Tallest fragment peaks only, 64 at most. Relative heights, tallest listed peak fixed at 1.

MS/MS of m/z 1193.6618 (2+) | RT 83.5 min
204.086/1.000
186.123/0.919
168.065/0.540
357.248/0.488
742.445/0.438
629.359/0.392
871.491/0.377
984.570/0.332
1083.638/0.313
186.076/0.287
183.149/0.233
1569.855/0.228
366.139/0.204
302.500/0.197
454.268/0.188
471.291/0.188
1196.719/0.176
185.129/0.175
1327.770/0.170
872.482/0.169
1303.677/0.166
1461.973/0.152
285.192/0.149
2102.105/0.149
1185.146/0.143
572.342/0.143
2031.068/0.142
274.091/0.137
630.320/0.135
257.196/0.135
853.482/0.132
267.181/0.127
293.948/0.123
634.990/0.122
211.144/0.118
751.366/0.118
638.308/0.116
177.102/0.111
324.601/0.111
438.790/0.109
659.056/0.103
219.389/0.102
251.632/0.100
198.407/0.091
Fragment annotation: y3 (357.25); y4 (471.29); y5 (572.34); y6 (629.36); y7 (742.45); y8 (871.49); y9 (984.57); y10 (1083.64); y11 (1196.72); y12 (1327.77); y14 (1569.86); y19 (2102.11); b1 (186.12); b2 (285.19); b11 (1303.68); y4-NH3 (454.27); y8-H2O (853.48); b2-H2O (267.18); b5-NH3 (630.32); a2 (257.20); prec-NH3 2+ (1185.15); int. PL-CO (183.15); int. PL (211.14)
Candidate peptides:
* [Carbamidomethyl]-KVTFNGLNQMIVIELGTNPLK (prob. 90%)
Mods: carbamidomethylation on the N-terminus
Theoretical neutral mass: 2385.3090 Da
Matched intensity: 58%
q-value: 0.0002
Protein: Decorin (DCN, P07585)
Position in protein: 167-187
Taxon: Homo sapiens
Precursor neutral mass: 2385.309 Da
Order not shown by the fragments: T3-L7, N8-Q9, P19-K21

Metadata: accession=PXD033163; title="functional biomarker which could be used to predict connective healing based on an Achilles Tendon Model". Sample source (organism): Homo sapiens. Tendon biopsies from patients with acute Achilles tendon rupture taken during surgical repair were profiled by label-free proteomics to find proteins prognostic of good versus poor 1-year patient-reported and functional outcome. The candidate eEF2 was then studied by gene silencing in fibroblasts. Conditions of this sample: material: Achilles tendon biopsy; clinical group: acute Achilles tendon rupture; method: C18 nanoLC, Q Exactive HF, data-dependent HCD. Protease used: trypsin. Fragmentation by HCD.